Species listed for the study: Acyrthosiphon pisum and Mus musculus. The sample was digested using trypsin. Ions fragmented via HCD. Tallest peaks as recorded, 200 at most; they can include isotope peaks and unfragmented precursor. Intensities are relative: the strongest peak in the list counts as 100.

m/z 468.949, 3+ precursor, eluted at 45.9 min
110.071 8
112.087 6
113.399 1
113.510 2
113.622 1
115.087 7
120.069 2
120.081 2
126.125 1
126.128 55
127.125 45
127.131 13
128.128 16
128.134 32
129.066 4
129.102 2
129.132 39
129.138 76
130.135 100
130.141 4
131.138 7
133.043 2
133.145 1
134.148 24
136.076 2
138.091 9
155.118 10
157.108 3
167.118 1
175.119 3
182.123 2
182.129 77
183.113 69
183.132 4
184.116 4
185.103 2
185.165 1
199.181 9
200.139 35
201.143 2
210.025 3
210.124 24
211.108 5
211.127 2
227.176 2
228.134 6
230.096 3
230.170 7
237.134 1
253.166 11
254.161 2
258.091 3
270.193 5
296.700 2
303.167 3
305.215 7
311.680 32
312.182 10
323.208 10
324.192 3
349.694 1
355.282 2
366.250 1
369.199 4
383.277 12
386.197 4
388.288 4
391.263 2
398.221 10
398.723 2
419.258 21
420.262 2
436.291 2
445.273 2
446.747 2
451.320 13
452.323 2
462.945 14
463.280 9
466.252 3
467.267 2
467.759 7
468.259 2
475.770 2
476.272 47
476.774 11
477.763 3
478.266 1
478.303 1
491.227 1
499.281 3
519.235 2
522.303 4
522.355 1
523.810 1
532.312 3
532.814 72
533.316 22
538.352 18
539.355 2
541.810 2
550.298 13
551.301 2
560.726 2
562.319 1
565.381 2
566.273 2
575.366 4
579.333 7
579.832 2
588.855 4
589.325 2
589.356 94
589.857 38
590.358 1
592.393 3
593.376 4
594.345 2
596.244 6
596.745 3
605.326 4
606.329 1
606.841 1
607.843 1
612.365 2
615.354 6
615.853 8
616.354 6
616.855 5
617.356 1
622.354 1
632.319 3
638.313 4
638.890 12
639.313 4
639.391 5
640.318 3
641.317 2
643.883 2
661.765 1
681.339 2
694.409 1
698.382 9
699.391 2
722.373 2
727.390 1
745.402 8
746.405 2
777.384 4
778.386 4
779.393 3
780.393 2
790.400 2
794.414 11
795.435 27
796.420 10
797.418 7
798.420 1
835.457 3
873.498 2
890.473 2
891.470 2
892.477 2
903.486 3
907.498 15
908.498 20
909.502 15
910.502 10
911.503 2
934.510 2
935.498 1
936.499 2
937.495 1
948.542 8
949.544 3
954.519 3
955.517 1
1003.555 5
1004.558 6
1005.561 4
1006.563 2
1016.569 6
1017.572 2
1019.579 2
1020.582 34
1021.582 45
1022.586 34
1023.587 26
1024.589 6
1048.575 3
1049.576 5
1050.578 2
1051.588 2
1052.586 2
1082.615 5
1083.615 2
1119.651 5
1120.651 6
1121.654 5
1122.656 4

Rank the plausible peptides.
QVLIRPC[+57.0215]SK[+304.2071] (confidence 0.99)

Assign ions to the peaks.
112.09 Imm-R-NH3, 126.13 reporter, 126.13 reporter, 127.13 reporter, 127.13 reporter, 128.13 reporter, 128.13 reporter, 129.13 reporter, 129.14 reporter, 130.14 reporter, 130.14 reporter, 131.14 reporter, 133.04 Imm-C(cam), 133.15 reporter, 134.15 reporter, 199.18 internal LI-CO, 200.14 a2, 201.14 a2 13C, 210.12 b2-H2O, 211.11 b2-NH3, 211.13 b2-H2O 13C, 227.18 internal LI, 228.13 b2, 230.10 internal PC[+57.0215]-CO, 254.16 internal RP, 258.09 internal PC[+57.0215], 270.19 internal IR, 296.70 b5-H2O++, 305.22 cleaved tag, 323.21 b3-H2O, 324.19 b3-NH3, 349.69 y3++, 383.28 internal LIR, 398.22 y4++, 398.72 y4++ 13C, 436.29 b4-H2O, 451.32 y1, 452.32 y1 13C, 462.95 prec-H2O+++, 463.28 prec-H2O+++ 13C, 467.27 y5-H2O++, 476.27 y5++, 476.77 y5++ 13C, 477.76 b8++, 478.27 b8++ 13C, 523.81 y6-H2O++, 532.81 y6++, 533.32 y6++ 13C, 538.35 y2, 539.36 y2 13C, 589.36 y7++, 589.86 y7++ 13C, 590.36 y7++ 13C2, 592.39 b5-H2O, 593.38 b5-NH3, 638.89 y8++, 639.39 y8++ 13C, 698.38 y3, 699.39 y3 13C, 795.44 y4, 934.51 y5-NH3, 954.52 b8, 955.52 b8 13C

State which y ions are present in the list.
y1, y2, y3, y4, y5, y6, y7 and y8.

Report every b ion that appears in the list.
b2 and b8.

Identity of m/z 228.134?
Peak m/z 228.134 -> b2: the first 2 residues (QV), charge 1+.